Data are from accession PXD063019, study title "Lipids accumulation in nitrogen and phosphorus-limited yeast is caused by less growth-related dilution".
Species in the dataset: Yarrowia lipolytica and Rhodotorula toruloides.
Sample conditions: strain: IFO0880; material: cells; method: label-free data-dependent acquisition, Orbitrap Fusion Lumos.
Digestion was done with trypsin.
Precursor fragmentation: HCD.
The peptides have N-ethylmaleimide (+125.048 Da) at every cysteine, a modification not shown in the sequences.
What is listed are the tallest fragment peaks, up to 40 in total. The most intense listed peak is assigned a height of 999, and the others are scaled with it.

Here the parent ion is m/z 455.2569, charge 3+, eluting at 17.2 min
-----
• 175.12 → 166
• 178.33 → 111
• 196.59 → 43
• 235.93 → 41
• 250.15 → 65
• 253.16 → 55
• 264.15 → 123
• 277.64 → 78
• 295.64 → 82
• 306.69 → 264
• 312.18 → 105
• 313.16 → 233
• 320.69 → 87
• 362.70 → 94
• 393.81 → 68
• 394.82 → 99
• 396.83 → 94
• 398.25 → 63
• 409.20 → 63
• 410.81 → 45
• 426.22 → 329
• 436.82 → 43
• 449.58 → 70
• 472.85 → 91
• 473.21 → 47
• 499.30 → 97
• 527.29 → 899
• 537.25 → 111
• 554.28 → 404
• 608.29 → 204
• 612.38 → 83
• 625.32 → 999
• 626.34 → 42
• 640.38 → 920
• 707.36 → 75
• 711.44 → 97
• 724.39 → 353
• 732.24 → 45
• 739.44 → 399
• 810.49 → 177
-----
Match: LRQEIVAQNHR, probability 99%
Mods: none | Chemical formula: C57H98N22O17 | Calculated mass: 1362.7480 Da | Share of listed intensity explained: 83% | Backbone bonds with an ion: 8 of 10 | Precursor neutral mass: 1362.749 Da | Order taken from the database: L1-Q3
Matched peaks: 175.12 y_1; 253.16 b_2-NH3; 264.15 b_4++; 277.64 y_4++; 312.18 y_2; 313.16 y_5++; 320.69 b_5++; 362.70 y_6++; 398.25 b_3; 409.20 y_3-NH3; 426.22 y_3; 449.58 prec-NH3+++; 499.30 a_4; 527.29 b_4; 537.25 y_4-NH3; 554.28 y_4; 608.29 y_5-NH3; 612.38 a_5; 625.32 y_5; 640.38 b_5; 707.36 y_6-NH3; 724.39 y_6; 739.44 b_6; 810.49 b_7